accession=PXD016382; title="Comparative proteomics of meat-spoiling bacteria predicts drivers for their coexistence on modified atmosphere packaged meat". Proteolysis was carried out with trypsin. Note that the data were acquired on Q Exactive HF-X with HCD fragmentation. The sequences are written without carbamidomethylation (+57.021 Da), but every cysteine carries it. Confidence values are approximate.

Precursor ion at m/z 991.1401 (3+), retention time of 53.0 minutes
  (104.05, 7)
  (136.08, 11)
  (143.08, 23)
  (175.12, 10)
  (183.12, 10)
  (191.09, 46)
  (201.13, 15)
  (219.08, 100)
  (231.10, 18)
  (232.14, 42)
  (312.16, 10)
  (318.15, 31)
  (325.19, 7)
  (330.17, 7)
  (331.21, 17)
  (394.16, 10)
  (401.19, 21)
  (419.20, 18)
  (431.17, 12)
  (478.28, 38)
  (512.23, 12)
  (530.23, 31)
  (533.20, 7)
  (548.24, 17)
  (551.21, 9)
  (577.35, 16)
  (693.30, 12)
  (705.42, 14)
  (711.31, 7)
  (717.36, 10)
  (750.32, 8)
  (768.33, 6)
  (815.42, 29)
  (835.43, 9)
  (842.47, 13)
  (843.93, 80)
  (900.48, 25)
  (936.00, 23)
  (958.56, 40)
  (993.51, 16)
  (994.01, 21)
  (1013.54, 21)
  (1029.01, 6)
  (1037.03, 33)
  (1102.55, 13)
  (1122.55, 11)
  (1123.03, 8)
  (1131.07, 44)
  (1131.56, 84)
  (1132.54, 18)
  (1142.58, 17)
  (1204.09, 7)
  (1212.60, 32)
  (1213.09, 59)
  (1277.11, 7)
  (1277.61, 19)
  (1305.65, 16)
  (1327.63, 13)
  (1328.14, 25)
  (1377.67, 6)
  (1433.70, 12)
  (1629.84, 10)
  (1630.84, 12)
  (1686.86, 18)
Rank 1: SMVTEYGMSDALGPVQYEGNHQVFVGR - almost certain
Modifications: none
Calculated monoisotopic mass: 2970.3640 Da
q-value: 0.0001
From protein: ATP-dependent zinc metalloprotease FtsH (ftsH, A0AAW9K6C1)
Location: 540-566
Neutral mass: 2970.398 Da
Marked peaks: 175.12 -> y1; 232.14 -> y2; 331.21 -> y3; 478.28 -> y4; 577.35 -> y5; 705.42 -> y6; 842.47 -> y7; 1013.54 -> y9; 1142.58 -> y10; 1305.65 -> y11; 1433.70 -> y12; 717.36 -> y12++; 1629.84 -> y14; 815.42 -> y14++; 1686.86 -> y15; 843.93 -> y15++; 900.48 -> y16++; 936.00 -> y17++; 993.51 -> y18++; 1037.03 -> y19++; 1102.55 -> y20++; 1131.07 -> y21++; 1212.60 -> y22++; 1277.11 -> y23++; 1327.63 -> y24++; 219.08 -> b2; 318.15 -> b3; 419.20 -> b4; 548.24 -> b5; 711.31 -> b6; 768.33 -> b7; 835.43 -> y15-NH3++; 1122.55 -> y21-NH3++; 1204.09 -> y22-NH3++; 401.19 -> b4-H2O; 530.23 -> b5-H2O; 693.30 -> b6-H2O; 750.32 -> b7-H2O; 191.09 -> a2; 183.12 -> int. VT-H2O; 201.13 -> int. VT; 231.10 -> int. TE; 312.16 -> int. VTE-H2O; 325.19 -> int. PVQ; 330.17 -> int. VTE; 394.16 -> int. TEY; 104.05 -> Imm-M; 136.08 -> Imm-Y; 994.01 -> y18++ M+1; 1277.61 -> y23++ M+1; 1328.14 -> y24++ M+1; 1630.84 -> y14 M+1